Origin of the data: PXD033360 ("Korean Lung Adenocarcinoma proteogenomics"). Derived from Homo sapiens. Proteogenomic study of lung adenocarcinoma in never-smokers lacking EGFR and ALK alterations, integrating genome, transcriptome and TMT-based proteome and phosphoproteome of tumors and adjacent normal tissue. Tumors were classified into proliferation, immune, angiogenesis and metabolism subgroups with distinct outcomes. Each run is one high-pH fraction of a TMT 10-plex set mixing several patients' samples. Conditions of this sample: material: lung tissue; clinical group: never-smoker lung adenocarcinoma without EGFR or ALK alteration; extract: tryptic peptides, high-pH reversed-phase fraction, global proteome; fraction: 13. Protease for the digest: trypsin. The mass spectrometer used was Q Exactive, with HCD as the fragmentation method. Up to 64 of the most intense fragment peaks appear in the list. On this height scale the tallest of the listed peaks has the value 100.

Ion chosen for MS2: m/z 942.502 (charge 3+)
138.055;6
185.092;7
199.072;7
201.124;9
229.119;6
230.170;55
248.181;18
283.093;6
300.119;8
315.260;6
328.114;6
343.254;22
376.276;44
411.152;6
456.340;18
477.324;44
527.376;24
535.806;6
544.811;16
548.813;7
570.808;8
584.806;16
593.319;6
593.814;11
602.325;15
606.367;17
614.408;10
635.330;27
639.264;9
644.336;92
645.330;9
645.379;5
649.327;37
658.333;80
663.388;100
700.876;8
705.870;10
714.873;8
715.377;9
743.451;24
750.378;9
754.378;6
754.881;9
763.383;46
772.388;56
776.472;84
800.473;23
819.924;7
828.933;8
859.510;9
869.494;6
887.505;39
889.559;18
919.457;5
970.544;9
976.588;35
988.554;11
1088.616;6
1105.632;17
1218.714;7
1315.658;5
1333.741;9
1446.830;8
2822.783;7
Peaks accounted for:
  376.276 y1 +K(+229.16)
  477.324 y2 +T
  606.367 y3 +E
  663.388 y4 +G
  776.472 y5 +L
  889.559 y6 +I
  976.588 y7 +S
  1105.632 y8 +E
  1218.714 y9 +L
  1333.741 y10 +D
  1446.830 y11 +I
  343.254 b1 +(+229.16)-L
  456.340 b2 +L
  527.376 b3 +A
  614.408 b4 +S
  743.451 b5 +E
  800.473 b6 +G
  887.505 b7 +S
  988.554 b8 +T
  645.379 y4-H2O
  544.811 y8-NH3²⁺
  869.494 b7-H2O
  970.544 b8-H2O
  1315.658 b11-CH4SO
  315.260 a1
  859.510 a7
  201.124 int. SI
  229.119 int. ID
  230.170 tag ion
Top candidate: (+229.16)-LLASEGSTM(+15.99)DEIDLESILGETK(+229.16)
ID confidence: 90%
Modifications: a TMT 6/10/11-plex tag on the N-terminus, oxidation on M9 and a TMT 6/10/11-plex tag on K22
Theoretical neutral mass: 2824.4669 Da
Share of listed intensity explained: 54%
Source protein: Chromodomain-helicase-DNA-binding protein 1-like (CHD1L, Q86WJ1)
Position in protein: 525-546
Protein's organism: Homo sapiens
Order taken from the database: M9-E11